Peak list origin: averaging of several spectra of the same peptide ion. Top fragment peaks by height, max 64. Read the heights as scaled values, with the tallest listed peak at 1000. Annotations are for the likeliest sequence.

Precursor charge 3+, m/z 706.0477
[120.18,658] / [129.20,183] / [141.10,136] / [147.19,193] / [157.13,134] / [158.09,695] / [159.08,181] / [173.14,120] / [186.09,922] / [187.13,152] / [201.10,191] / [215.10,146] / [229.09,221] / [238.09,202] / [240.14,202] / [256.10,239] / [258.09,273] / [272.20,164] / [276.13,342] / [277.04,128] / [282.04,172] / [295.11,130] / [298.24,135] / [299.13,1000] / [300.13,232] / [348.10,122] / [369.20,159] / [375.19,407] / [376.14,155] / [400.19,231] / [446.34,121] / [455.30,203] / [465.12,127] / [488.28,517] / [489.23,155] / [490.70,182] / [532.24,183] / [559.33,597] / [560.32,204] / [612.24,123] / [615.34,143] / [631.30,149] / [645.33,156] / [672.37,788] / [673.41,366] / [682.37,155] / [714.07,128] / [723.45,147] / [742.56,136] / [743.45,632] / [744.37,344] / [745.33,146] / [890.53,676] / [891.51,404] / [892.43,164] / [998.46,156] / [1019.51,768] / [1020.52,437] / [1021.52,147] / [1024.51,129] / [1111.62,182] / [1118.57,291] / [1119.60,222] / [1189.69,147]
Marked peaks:
ion	m/z
y1	147.19
y2	276.13
y3	375.19
y4	488.28
y5	559.33
y6	672.37
y7	743.45
y8	890.53
y9	1019.51
y10	1118.57
y11	1189.69
b2	186.09
b3	299.13
b4	400.19
b6	615.34
b11	998.46
y2-H2O	258.09
y15-H2O^2	742.56
b10-H2O^2	455.30
b11-H2O^2	490.70
a2	158.09
b15-H2O^2 or y14-H2O^2	714.07
Imm-F	120.18
y4+i	489.23
y5+i	560.32
y6+i	673.41
y7+i	744.37
y8+i	891.51
y9+i	1020.52
y10+i	1119.60
Best candidate: NAITSQGPGTAVEFALALVEK (99%)
PTMs: none
Bonds covered: 15 of 20
Residues whose order the peaks leave open: N1-A2, S5-Q6, G7-T10

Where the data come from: Taxonomy: Zea mays. MS/MS fragmentation: HCD. MS2 resolution: low (0.5 m/z tolerance).